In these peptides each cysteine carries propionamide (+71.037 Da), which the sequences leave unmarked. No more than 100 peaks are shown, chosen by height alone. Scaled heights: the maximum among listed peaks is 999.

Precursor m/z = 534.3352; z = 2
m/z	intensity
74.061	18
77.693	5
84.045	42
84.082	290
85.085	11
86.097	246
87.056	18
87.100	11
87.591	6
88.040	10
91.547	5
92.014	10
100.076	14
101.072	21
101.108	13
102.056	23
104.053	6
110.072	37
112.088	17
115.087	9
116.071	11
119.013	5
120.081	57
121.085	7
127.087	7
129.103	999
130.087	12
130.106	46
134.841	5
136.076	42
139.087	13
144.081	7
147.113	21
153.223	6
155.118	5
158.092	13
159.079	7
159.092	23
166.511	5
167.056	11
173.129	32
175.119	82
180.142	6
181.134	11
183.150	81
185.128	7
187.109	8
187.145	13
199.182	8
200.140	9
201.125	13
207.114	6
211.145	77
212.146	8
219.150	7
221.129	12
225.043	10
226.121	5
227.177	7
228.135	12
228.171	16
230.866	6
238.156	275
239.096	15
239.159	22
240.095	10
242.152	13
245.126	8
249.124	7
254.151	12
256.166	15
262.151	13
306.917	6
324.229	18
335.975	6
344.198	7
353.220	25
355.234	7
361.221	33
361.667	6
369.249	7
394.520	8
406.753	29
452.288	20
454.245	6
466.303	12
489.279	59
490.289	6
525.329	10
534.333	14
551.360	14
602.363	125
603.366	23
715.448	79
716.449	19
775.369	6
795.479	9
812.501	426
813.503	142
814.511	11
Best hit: (fo)-VKPLLQVSR
How sure: 70%
Alternatives: VK(fo)PLLQVSR - 20%
These differ only in where the modification sits.
Protein match: Myosin-9 (MYH9, P35579) | Position in protein: 834-842 | Species: Homo sapiens
Peak labels (best match):
immonium Q-NH3 84.05
immonium K-NH3 84.08
immonium K-NH3 isotope 85.09
immonium L/I 86.10
immonium L/I isotope 87.10
a1 100.08
immonium Q 101.07
immonium K 101.11
immonium R-NH3 112.09
y1-NH3 158.09
y1 175.12
internal-PL-CO 183.15
internal-VS 187.11
internal-LL-CO 199.18
internal-QV-CO 200.14
internal-PL 211.15
internal-PL isotope 212.15
internal-LL 227.18
internal-QV 228.14
a2 228.17
b2-H2O 238.16
b2-H2O isotope 239.16
internal-LQ 242.15
y2-NH3 245.13
b2 256.17
y2 262.15
internal-PLL 324.23
y3-NH3 344.20
b3 353.22
internal-LLQ 355.23
y3 361.22
y7^2 406.75
internal-PLLQ 452.29
b4 466.30
y4 489.28
parent-H2O^2 525.33
parent^2 534.33
internal-PLLQV 551.36
y5 602.36
y5 isotope 603.37
y6 715.45
y6 isotope 716.45
y7-NH3 795.48
y7 812.50
y7 isotope 813.50
y7 2nd isotope 814.51

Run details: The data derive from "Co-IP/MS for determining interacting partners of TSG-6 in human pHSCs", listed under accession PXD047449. Sample species: Homo sapiens. Sample details: material: primary hepatic stellate cells; treatment: vehicle (PBS); time: 1 h; extract: anti-His tag co-immunoprecipitation. Digest: trypsin. Mass spectrometer: Orbitrap Fusion. Fragmentation method: HCD.